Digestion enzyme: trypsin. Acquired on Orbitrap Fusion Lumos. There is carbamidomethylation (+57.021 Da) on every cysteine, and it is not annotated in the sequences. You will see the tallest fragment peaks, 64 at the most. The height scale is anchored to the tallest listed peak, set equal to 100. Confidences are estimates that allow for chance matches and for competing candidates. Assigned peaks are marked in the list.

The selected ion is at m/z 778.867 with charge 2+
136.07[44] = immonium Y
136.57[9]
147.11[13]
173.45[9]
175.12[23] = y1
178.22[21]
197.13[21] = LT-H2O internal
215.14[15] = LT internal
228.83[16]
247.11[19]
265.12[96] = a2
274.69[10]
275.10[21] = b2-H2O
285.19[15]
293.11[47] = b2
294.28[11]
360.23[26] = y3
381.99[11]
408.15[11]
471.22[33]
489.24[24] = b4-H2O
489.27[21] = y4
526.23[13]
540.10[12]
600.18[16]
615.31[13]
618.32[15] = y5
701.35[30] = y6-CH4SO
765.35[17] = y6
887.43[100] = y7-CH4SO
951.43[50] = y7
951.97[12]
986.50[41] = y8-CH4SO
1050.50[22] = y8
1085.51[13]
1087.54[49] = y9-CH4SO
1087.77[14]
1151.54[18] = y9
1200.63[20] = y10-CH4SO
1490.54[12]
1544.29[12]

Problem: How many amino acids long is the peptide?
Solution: 12 amino acid residues.

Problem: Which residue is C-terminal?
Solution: It is arginine (R).

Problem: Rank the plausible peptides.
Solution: EYLTVWM[Oxidation]EEGKR (99%)

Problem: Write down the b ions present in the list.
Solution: b2.